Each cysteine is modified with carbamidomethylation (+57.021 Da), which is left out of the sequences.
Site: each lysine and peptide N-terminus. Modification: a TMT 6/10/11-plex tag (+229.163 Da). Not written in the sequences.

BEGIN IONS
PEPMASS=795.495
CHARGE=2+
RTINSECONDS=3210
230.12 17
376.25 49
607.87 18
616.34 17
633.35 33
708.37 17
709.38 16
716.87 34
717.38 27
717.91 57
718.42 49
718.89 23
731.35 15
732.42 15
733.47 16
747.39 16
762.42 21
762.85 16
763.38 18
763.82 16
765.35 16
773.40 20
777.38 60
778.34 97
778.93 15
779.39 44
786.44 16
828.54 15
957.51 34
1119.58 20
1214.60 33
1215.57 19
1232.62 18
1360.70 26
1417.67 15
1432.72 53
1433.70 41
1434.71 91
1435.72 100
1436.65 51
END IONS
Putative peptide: LQKEQEK
Posterior probability: 90%
Not ruled out: none
Modified residues: only the fixed ones
Chemical formula: C62[13C]12H127N14[15N]3O20
Explained intensity: 22%
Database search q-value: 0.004
Neutral mass: 1588.975 Da
Order not fixed by the main ion series: L1-Q2, Q5-E6
Ions assigned:
y1: 376.25
b4: 957.51
y3: 633.35
b6: 1214.60
y4: 762.42
y5: 1119.58
b6 isotope: 1215.57
b6^2: 607.87
y3-NH3: 616.34
prec-H2O^2: 786.44
b3: 828.54

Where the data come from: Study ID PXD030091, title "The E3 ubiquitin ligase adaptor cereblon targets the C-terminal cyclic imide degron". The study's record names Homo sapiens and Bos taurus. Conditions of this sample: strain: HEK293T; material: cells. Digestion was done with trypsin. Instrument and fragmentation method: Orbitrap Fusion Lumos, CID. The fragment scans are low resolution (about ±0.5 m/z).